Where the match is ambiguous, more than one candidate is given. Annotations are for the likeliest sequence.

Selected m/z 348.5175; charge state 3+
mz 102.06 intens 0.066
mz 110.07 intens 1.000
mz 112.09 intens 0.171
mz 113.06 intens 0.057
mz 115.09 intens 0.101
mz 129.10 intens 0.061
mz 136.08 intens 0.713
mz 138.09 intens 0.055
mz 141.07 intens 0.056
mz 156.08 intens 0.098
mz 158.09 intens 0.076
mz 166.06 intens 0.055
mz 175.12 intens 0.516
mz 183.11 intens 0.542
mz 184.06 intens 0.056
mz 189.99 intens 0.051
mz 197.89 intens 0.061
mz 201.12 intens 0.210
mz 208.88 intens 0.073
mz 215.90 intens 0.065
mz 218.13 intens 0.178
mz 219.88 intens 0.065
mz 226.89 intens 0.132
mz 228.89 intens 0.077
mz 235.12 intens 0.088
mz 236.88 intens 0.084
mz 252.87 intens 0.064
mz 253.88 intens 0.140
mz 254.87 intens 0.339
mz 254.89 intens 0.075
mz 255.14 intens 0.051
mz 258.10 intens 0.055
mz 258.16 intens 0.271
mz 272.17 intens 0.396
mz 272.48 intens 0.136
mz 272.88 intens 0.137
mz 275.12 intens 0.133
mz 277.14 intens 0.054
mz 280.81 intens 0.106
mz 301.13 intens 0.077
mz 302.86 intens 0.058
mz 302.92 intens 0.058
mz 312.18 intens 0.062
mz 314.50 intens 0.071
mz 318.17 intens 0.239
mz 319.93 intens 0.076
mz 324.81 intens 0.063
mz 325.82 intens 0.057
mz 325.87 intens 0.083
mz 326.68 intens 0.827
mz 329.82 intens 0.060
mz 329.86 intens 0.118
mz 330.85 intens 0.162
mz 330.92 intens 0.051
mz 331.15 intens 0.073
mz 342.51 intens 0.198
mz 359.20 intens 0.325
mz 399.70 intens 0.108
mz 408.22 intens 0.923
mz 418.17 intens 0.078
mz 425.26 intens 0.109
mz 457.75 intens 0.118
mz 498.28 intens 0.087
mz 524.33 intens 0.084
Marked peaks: {"110.07": "Imm-H", "408.22": "y(6)(2+)", "326.68": "y(5)(2+)", "136.08": "Imm-Y", "175.12": "y(1)", "359.20": "y(3)", "258.16": "y(4)(2+)", "318.17": "y(5)-NH3(2+)", "201.12": "a(2)", "342.51": "prec-H2O(3+)", "218.13": "y(5)(3+)", "112.09": "Imm-R-NH3", "272.48": "y(6)(3+)", "457.75": "y(7)(2+)", "399.70": "y(6)-NH3(2+)", "498.28": "y(4)-NH3", "301.13": "int. YH", "158.09": "y(1)-NH3", "102.06": "a(1)"}
Assignment: EVYHRPSR, confident, 99%
Mods: none; Calculated mass: 1042.5308 Da; Error: -0.1 ppm; Order not fixed by the main ion series: P6-S7

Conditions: The proteins had been digested by trypsin. Setup: Q Exactive HF, HCD.